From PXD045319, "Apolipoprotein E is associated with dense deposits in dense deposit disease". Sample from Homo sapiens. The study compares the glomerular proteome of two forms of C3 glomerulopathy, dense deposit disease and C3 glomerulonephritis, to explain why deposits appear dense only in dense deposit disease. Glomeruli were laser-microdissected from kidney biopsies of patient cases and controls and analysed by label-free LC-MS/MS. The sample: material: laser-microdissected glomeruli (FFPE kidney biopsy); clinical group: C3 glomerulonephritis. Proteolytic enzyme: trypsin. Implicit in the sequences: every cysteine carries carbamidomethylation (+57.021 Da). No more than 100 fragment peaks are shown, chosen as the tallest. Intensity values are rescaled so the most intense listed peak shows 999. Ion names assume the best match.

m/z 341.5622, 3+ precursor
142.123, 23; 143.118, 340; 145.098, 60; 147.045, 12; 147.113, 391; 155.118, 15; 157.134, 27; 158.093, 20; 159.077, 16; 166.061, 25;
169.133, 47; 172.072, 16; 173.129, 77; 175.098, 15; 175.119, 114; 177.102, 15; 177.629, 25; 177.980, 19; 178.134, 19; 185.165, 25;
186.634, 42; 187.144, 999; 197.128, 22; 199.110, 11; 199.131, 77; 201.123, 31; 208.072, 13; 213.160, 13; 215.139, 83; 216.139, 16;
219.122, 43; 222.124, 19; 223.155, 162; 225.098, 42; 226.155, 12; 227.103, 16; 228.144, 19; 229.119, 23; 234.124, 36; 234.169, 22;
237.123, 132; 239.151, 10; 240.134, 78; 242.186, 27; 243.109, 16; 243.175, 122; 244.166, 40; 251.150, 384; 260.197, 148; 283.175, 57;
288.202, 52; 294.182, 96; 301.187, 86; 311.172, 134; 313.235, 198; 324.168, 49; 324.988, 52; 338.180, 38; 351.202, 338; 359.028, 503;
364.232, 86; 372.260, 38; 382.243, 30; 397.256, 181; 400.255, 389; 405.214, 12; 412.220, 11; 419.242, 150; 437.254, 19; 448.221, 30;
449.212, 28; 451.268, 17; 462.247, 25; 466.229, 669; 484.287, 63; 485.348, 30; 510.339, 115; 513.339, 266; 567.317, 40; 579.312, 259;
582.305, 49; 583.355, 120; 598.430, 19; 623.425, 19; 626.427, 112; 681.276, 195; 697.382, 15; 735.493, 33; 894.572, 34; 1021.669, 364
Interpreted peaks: y1 147.11, y2 260.20, y3 397.26, y3^2 199.13, y4 510.34, y5 623.43, b2 159.08, b3 301.19, b4 400.26, b5 513.34, b6 626.43, b7^2 382.24, y2-H2O 242.19, b3-H2O 283.18, a4 372.26, a6 598.43, ILH internal 364.23
Rank 1: GTK[+14.0157]VILHLK
Reliability: 0.90
Precursor mass error: -0.0 ppm
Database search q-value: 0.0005
Observed mass: 1021.665 Da
Residues the ladder does not order: G1-T2